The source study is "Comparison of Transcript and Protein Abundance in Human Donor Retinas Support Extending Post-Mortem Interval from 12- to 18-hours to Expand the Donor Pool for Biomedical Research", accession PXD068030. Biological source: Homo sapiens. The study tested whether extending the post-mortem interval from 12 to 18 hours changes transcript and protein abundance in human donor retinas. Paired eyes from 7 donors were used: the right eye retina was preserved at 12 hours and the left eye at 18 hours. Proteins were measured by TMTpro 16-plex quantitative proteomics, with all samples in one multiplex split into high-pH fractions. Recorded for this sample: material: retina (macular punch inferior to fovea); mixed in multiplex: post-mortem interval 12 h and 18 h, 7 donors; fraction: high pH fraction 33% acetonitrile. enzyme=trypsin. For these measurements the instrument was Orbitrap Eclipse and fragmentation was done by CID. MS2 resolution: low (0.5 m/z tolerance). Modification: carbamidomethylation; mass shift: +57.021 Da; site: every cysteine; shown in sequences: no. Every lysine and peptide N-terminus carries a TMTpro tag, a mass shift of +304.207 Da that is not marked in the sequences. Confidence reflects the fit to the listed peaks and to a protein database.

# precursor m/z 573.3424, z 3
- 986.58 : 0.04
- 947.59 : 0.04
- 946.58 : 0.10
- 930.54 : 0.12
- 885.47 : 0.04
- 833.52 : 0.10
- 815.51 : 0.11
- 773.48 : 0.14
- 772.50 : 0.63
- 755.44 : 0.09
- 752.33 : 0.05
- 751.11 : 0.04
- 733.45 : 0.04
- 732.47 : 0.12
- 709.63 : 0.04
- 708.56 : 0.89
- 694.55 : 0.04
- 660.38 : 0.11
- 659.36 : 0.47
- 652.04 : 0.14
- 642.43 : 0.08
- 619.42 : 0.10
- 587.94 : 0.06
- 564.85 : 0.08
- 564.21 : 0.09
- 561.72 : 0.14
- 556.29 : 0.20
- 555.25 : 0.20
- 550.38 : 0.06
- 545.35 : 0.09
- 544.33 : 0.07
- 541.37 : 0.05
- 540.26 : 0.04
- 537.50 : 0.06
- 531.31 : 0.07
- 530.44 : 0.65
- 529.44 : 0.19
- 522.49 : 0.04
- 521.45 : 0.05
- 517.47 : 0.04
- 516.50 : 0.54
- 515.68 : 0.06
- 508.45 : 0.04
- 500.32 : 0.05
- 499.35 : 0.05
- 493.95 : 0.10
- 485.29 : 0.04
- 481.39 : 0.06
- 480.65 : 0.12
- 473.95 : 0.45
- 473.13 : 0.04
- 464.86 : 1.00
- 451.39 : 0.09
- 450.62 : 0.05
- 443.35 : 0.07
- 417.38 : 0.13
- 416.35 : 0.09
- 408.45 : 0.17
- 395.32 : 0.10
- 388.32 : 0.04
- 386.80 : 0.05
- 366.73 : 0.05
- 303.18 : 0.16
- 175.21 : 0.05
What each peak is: 175.21 y1; 303.18 y2; 416.35 y3; 544.33 y4; 659.36 y5; 386.80 y6^2+; 885.47 y7; 443.35 y7^2+; 986.58 y8; 493.95 y8^2+; 550.38 y9^2+; 619.42 b3; 732.47 b4; 833.52 b5; 417.38 b5^2+; 946.58 b6; 473.95 b6^2+; 530.44 b7^2+; 587.94 b8^2+; 652.04 b9^2+; 708.56 b10^2+; 755.44 y6-17; 541.37 y9-18^2+; 815.51 b5-18; 464.86 b6-18^2+; 521.45 b7-18^2+; 772.50 b11^2+ or y6; 660.38 y5 iso1; 733.45 b4 iso1; 947.59 b6 iso1
Best hit: NSLLTILDQLQR
Certainty: near certain
Modified residues: only the fixed ones | Chemical formula: C69[13C]7H133N19[15N]2O23 | Calculated mass: 1717.0059 Da | Share of listed intensity explained: 65% | Bond coverage: 9 of 11 | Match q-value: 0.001 | Organism: Homo sapiens | Observed mass: 1717.005 Da | Order not shown by the fragments: N1-L3